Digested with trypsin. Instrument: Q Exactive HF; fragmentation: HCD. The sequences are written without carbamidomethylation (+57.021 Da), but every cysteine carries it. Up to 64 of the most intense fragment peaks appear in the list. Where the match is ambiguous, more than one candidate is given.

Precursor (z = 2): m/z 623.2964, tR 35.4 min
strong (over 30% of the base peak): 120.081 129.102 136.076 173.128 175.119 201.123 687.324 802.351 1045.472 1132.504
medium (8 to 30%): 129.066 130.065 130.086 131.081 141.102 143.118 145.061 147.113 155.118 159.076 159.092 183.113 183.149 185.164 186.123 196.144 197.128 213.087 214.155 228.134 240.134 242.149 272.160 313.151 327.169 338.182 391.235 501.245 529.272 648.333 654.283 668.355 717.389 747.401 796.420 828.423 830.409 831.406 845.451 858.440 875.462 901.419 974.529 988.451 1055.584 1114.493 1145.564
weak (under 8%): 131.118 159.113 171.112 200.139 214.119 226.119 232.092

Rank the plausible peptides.
* LSGSVDWYYR, 99%

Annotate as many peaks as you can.
1132.504 (y9), 1045.472 (y8), 136.076 (Y immonium), 687.324 (y4), 802.351 (y5), 173.128 (a2), 201.123 (b2), 175.119 (y1), 901.419 (y6), 501.245 (y3), 988.451 (y7), 240.134 (b3-H2O), 159.092 (W immonium), 183.113 (b2-H2O), 1114.493 (y9-H2O), 338.182 (y2), 145.061 (internal-SG), 327.169 (b4-H2O), 232.092 (internal-SGS)